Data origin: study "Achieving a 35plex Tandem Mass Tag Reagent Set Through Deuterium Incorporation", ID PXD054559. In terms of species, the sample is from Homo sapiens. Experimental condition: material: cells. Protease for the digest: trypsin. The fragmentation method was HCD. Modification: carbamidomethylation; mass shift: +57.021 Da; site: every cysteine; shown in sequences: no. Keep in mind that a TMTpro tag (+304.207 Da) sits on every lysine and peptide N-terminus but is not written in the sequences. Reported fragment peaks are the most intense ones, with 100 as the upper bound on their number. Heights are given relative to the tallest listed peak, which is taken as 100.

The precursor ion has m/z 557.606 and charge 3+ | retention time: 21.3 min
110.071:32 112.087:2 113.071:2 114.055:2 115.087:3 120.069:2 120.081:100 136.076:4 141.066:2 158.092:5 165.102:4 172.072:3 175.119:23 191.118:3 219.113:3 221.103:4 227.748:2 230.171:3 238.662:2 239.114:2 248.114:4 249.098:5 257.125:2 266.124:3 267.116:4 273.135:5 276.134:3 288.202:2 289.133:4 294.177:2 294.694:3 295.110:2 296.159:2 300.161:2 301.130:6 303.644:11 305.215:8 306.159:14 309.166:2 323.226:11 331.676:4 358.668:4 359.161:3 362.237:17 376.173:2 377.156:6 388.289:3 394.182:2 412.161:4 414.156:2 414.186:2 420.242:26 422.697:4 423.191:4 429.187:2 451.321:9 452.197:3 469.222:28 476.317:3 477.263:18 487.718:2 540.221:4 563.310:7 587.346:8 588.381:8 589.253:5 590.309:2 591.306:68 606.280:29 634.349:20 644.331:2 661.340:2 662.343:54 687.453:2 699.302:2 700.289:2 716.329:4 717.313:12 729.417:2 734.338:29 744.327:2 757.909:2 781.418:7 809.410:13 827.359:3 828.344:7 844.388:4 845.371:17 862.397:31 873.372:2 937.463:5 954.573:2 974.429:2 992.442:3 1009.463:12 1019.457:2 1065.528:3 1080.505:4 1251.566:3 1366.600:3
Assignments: y(1) = 175.12, y(2) = 306.16, y(3) = 469.22, y(4) = 606.28, y(4)++ = 303.64, y(5) = 734.34, y(6) = 862.40, y(7) = 1009.46, y(8) = 1080.51, y(10) = 1251.57, b(1) = 420.24, b(2) = 477.26, b(3) = 591.31, b(4) = 662.34, b(5) = 809.41, b(6) = 937.46, b(7) = 1065.53, y(1)-NH3 = 158.09, y(2)-NH3 = 289.13, y(3)-NH3 = 452.20, y(4)-NH3 = 589.25, y(5)-NH3 = 717.31, y(5)-NH3++ = 359.16, y(6)-NH3 = 845.37, y(6)-NH3++ = 423.19, y(7)-NH3 = 992.44, b(4)-H2O = 644.33, a(3) = 563.31, a(4) = 634.35, a(5) = 781.42, int. GN = 172.07, int. AF-CO = 191.12, int. AF = 219.11, int. QQ = 257.13, int. QH = 266.12, int. YM-CO = 267.12, int. HY-CO = 273.14, int. FQ = 276.13, int. YM = 295.11, int. HY = 301.13, int. QQH = 394.18, int. QHY = 429.19, imm(H) = 110.07, imm(R-NH3) = 112.09, imm(F) = 120.08, imm(Y) = 136.08, whole tag = 305.22
Leading candidate: N(deam)GNAFQQHYMR
Match probability: 0.99
Modified residues: deamidation on N1
Formula: C66[13C]7H108N20[15N]2O21S
Intensity explained: 78%
Bonds covered: 10 of 10
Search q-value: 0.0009
Organism: Homo sapiens